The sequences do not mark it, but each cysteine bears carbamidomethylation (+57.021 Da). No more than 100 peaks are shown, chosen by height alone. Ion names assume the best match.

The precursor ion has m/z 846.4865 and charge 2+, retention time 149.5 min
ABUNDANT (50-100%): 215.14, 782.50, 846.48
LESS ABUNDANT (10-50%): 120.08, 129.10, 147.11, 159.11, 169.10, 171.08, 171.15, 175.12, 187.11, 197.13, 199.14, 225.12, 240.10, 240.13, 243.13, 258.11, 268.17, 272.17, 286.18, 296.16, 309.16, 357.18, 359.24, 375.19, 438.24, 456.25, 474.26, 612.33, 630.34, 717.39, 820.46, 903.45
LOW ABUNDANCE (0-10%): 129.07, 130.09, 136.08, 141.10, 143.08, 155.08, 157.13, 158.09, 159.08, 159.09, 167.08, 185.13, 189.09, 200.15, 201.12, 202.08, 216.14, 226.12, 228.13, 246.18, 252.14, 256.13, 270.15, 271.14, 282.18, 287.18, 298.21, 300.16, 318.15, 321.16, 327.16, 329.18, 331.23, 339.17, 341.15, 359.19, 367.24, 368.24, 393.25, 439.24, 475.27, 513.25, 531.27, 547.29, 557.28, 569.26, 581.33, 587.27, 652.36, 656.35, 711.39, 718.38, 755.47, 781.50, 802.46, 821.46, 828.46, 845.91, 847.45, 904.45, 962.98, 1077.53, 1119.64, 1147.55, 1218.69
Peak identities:
| m/z | ion |
|---|---|
| 147.11 | y1 +K |
| 246.18 | y2 +V |
| 393.25 | y3 +F |
| 581.33 | y5 +ST |
| 652.36 | y6 +A |
| 820.46 | y8 +PA |
| 1119.64 | y11 +VSL |
| 1218.69 | y12 +V |
| 189.09 | b2 +ST |
| 375.19 | b4 +SV |
| 474.26 | b5 +V |
| 129.10 | y1-H2O |
| 130.09 | y1-NH3 |
| 802.46 | y8-H2O |
| 171.08 | b2-H2O |
| 258.11 | b3-H2O |
| 357.18 | b4-H2O |
| 456.25 | b5-H2O |
| 846.48 | precursor(2+) |
| 240.13 | internal PAA |
| 268.17 | internal SVV-H2O |
| 282.18 | internal LPA |
| 286.18 | internal SVV |
| 298.21 | internal VVV |
| 327.16 | internal PAAS |
| 120.08 | immonium F |
| 287.18 | internal SVV 13C |
| 475.27 | b5 13C |
| 821.46 | y8 13C |
Call: STSVVVVSLPAASTFVK
Estimated confidence: almost certain
Molecular formula: C77H130N18O24
Monoisotopic mass: 1690.9505 Da
Precursor mass error: +4.7 ppm
Explained intensity: 37%
Bond coverage: 10 of 16
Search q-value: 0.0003
Stretches of unproven order: S1-T2, S3-V4, V7-L9, P10-A11, S13-T14

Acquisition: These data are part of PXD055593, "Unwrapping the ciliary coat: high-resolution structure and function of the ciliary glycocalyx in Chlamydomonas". Sampled organism(s): Chlamydomonas reinhardtii. The sample: strain: M32; genotype: wild type; material: isolated cilia. Proteins were proteolysed with trypsin. Mass spectrometer Q Exactive HF, fragmentation HCD.